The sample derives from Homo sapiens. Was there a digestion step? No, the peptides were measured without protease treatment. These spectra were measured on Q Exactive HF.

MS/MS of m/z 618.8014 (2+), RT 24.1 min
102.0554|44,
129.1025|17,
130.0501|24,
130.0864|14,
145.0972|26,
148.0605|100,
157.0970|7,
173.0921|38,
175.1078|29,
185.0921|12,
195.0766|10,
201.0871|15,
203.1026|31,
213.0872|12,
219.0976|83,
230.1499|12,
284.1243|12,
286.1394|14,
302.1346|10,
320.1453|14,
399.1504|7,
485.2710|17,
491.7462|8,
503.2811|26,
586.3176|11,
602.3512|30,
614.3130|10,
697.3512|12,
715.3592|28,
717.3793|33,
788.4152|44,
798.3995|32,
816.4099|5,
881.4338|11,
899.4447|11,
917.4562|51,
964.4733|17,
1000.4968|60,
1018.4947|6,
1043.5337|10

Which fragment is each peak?
  148.0605 y1
  219.0976 y2
  1000.4968 b10-H2O
  917.4562 b9
  102.0554 immonium E
  788.4152 b8
  173.0921 int(TA)
  717.3793 b7
  203.1026 b2
  602.3512 b6
  175.1078 a2
  503.2811 b5
  145.0972 int(TA-CO)
  130.0501 y1-H2O
  485.2710 b5-H2O
  201.0871 y2-H2O
  320.1453 y3
  286.1394 b3-H2O
  230.1499 int(TK)
  185.0921 b2-H2O
  899.4447 b9-H2O
  302.1346 y3-H2O

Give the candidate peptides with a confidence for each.
TTTKAVDAETAE
Posterior probability: 99%

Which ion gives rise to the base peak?
That's y1 at m/z 148.0605, in other words the last residue (E), charge 1+.

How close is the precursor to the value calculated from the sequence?
By calculation the m/z is 618.8013, which means an error of +0.1 ppm.